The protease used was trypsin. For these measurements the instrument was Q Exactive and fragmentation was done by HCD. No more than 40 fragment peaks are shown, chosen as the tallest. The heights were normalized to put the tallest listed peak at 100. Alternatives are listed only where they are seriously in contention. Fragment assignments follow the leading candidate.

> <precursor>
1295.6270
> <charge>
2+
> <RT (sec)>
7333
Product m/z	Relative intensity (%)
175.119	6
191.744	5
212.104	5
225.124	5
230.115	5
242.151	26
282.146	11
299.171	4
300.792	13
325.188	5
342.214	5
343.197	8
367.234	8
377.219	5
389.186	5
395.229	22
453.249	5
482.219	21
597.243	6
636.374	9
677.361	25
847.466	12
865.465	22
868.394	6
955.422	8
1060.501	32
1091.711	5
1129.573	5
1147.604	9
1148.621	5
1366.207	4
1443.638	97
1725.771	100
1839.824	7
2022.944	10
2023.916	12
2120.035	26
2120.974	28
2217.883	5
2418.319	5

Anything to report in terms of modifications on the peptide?
Yes - carbamidomethylation on C21.

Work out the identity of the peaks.
y1 at 175.119 | QT-H2O internal at 212.104 | b2-NH3 at 225.124 | QT internal at 230.115 | b2 at 242.151 | PPS internal at 282.146 | b3-H2O at 325.188 | b3 at 343.197 | PPSL internal at 395.229 | b4-H2O at 453.249 | y3 at 482.219 | y4 at 597.243 | b8-H2O at 847.466 | b8 at 865.465 | y7 at 868.394 | y8 at 955.422 | y19++ at 1060.501 | b11 at 1147.604 | y12 at 1443.638 | y15 at 1725.771 | y18 at 2022.944

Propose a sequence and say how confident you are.
LQTQPPSLPGQPPMYSGTIDC(+57.02)FR (0.99)

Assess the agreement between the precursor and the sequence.
Theoretical m/z = 1295.6251, thus error = +1.5 ppm.

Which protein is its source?
Mitochondrial carnitine/acylcarnitine carrier protein (Slc25a20, P97521), residues 38 to 60.

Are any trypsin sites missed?
The peptide contains none.